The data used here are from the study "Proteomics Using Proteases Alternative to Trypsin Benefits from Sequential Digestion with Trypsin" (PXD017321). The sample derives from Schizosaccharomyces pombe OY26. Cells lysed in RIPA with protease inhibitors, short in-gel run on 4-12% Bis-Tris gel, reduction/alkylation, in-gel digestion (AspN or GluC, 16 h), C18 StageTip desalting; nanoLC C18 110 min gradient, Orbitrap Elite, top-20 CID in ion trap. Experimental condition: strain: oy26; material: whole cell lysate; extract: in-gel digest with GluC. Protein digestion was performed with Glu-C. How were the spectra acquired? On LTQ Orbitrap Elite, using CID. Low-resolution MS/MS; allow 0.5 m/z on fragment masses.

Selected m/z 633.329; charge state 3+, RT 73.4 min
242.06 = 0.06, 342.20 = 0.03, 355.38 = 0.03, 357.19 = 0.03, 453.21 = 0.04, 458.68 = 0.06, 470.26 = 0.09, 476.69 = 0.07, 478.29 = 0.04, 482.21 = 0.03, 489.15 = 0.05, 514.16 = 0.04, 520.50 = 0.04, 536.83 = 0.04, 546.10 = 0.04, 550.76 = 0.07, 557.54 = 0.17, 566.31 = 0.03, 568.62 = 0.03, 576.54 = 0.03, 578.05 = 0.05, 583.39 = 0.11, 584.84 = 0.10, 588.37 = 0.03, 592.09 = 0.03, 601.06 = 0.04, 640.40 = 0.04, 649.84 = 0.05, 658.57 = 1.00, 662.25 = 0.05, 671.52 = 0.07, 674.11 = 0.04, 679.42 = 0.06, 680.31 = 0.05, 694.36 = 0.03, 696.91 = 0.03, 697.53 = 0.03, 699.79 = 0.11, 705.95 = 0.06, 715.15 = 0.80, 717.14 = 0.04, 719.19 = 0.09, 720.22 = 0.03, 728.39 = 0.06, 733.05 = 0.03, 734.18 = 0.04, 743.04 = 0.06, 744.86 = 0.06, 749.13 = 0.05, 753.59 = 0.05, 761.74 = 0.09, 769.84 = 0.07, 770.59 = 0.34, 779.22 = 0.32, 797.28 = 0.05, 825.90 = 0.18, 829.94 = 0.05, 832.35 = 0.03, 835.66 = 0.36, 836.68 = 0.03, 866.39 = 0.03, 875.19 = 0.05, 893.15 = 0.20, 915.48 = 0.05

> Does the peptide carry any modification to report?
No, nothing to report.

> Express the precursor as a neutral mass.
The m/z less the proton mass (1.00728), all multiplied by 3, is 1896.965 Da.

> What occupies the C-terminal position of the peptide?
Glutamate [E].

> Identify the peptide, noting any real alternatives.
IDIQLPSSEPKEGVKEE
Probability: 0.99

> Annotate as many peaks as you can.
915.48 y8; 658.57 y12^2; 715.15 y13^2; 779.22 y14^2; 835.66 y15^2; 893.15 y16^2; 342.20 b3; 470.26 b4; 583.39 b5; 557.54 y15^3 or y10-H2O^2

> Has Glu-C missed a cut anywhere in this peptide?
2, located after E12 and E16.

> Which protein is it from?
COPII coat assembly protein sec16 (sec16, O14029), residues 74 to 90.